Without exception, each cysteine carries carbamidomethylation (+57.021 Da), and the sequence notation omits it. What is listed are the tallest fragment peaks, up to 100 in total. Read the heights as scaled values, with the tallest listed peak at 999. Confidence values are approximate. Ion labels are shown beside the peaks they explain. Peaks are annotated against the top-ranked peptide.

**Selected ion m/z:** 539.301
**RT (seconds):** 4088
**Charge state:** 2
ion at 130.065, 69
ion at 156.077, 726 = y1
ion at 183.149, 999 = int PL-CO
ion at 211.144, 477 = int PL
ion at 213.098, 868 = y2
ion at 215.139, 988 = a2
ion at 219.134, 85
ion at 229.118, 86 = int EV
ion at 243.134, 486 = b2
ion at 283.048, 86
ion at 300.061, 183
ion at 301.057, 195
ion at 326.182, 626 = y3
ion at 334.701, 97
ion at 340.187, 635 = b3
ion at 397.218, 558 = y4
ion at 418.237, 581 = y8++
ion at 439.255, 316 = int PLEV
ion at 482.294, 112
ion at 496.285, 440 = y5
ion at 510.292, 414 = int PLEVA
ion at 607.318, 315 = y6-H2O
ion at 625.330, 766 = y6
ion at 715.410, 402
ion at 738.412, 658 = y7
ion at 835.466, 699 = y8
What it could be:
- IEPLEVALGH (99%)
PTMs: none
Matched intensity: 90%
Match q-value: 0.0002
Observed mass: 1076.587 Da
Residues whose order the peaks leave open: I1-E2

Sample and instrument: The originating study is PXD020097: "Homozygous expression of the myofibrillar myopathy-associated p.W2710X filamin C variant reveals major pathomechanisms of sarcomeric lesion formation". Source species: Mus musculus. Recorded for this sample: material: soleus muscle fiber sarcoplasm, laser-microdissected; extract: tryptic digest. Protease used: trypsin. Tandem mass spectra were obtained on Q Exactive.